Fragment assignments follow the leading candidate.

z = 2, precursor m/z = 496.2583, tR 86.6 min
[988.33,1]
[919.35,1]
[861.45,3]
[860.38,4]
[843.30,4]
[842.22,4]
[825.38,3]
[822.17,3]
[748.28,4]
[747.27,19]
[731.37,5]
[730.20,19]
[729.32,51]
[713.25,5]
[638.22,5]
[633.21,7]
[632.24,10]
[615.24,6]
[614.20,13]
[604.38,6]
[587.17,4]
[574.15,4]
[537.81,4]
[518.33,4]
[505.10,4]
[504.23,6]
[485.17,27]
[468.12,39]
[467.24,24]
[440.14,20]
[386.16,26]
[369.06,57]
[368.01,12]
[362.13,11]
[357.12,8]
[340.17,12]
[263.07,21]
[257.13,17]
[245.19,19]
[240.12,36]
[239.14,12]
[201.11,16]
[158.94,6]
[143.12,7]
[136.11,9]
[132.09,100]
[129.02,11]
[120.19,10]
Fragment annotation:
mz,ion
120.19,imm F
132.09,y1
239.14,b2-H2O
240.12,b2-NH3
245.19,y2
257.13,b2
368.01,b3-H2O
369.06,b3-NH3
386.16,b3
467.24,b4-H2O
468.12,b4-NH3
485.17,b4
604.38,a5
614.20,b5-H2O
632.24,b5
729.32,b6-H2O
730.20,b6-H2O iso1
747.27,b6
748.28,b6 iso1
860.38,b7
861.45,b7 iso1
Best candidate: QQEVFDLI
Certainty: 99%
Molecular formula: C45H70N10O15; Precursor mass error: -0.2 ppm; Bonds covered: 6 of 7; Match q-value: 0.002; Measured neutral mass: 990.502 Da; Specificity: one end was not made by the enzyme

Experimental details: Proteins were proteolysed with trypsin. The fragmentation method was HCD, and the measurements were made on Orbitrap Fusion. MS2 resolution: low (0.5 m/z tolerance).